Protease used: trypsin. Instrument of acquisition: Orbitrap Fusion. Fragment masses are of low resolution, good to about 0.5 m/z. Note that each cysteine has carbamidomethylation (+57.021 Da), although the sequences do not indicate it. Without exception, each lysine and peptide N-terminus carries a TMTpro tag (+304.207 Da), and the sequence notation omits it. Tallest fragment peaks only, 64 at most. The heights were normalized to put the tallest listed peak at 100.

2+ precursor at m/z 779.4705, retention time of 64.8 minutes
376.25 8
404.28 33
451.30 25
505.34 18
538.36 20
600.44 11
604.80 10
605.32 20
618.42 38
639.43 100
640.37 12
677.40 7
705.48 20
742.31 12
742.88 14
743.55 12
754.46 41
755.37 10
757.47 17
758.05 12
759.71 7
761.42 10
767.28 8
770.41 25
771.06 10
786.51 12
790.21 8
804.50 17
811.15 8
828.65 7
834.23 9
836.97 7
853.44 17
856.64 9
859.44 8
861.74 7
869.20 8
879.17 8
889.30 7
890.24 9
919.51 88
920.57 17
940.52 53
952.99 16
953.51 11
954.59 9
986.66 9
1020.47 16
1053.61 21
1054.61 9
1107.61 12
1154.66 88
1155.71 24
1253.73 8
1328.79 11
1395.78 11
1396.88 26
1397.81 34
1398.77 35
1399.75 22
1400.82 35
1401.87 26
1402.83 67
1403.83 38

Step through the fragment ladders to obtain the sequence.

The precursor sits at m/z 779.4705 with charge 2+, so the neutral mass is 1556.926 Da.

y series, C-terminal end first, starting from the mass of water plus a proton (19.018):
y1 451.30: +432.28 = K(+304.21)
y2 538.36: +87.06 = S
y3 639.43: +101.07 = T
y4 754.46: +115.03 = D
y5 853.44: +98.98 = V
y6 940.52: +87.08 = S
y7 1053.61: +113.09 = L/I
y8 1154.66: +101.05 = T
Spacing between the final y ion and MH+: 403.27 = V with the terminal +304.21

b ladder as read from the N-terminus, with a proton (1.007) as the base:
b1 404.28: +403.27 = V with the terminal +304.21
b2 505.34: +101.06 = T
b3 618.42: +113.08 = L/I
b4 705.48: +87.06 = S
b5 804.50: +99.02 = V
b6 919.51: +115.01 = D
b7 1020.47: +100.96 = T
b8 1107.61: +87.14 = S
Interval from the last b ion to the full peptide (MH+ less H2O): 432.31 = K(+304.21)

VTLSVDTSK matches; calculated mass 1556.927 Da. The steps do not tell L from I, so the letters chosen there are not shown by the ladders.

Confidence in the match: confident
Explained peaks:
  451.30 y1
  538.36 y2
  639.43 y3
  754.46 y4
  853.44 y5
  940.52 y6
  1053.61 y7
  1154.66 y8
  404.28 b1
  505.34 b2
  618.42 b3
  705.48 b4
  804.50 b5
  919.51 b6
  1020.47 b7
  1107.61 b8
  600.44 b3-H2O
  786.51 b5-H2O
  376.25 a1
  677.40 a4
  770.41 precursor-H2O++
  640.37 y3 13C
  755.37 y4 13C
  920.57 b6 13C
  1054.61 y7 13C
  1155.71 y8 13C